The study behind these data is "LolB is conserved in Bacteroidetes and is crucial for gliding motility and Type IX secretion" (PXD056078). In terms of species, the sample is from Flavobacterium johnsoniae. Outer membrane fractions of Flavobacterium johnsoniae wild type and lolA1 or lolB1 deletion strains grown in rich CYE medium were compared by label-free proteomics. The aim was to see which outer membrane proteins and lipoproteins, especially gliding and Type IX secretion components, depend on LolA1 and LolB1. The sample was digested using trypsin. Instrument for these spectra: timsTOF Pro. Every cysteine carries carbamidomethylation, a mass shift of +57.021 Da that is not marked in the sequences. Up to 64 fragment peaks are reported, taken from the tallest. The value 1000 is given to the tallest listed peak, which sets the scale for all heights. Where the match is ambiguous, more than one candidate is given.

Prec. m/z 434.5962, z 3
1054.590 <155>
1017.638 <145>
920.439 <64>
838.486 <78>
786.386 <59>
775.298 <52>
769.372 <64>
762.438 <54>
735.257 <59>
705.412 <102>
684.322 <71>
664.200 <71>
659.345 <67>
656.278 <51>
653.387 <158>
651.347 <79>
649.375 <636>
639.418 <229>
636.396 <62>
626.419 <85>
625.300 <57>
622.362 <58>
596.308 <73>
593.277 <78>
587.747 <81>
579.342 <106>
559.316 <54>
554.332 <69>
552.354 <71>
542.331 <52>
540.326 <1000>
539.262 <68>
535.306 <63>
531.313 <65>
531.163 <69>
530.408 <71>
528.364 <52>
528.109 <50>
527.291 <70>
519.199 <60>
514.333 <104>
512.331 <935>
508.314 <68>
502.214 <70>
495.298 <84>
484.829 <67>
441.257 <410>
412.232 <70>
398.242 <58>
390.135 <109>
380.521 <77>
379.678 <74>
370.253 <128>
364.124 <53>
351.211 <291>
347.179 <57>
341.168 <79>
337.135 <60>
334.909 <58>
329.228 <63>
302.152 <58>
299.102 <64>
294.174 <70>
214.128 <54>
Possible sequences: {"GRLNVLANIFGK": "90%"}
Modifications: none | Chemical formula: C59H100N18O15 | Error: +4.0 ppm | Stretches of unproven order: G1-R2, L3-N4, A7-N8, I9-K12
Peak labels:
mz,ion
214.128,b2
398.242,int NVLA
441.257,b4
512.331,a5
540.326,b5
649.375,y6
762.438,y7
838.486,b8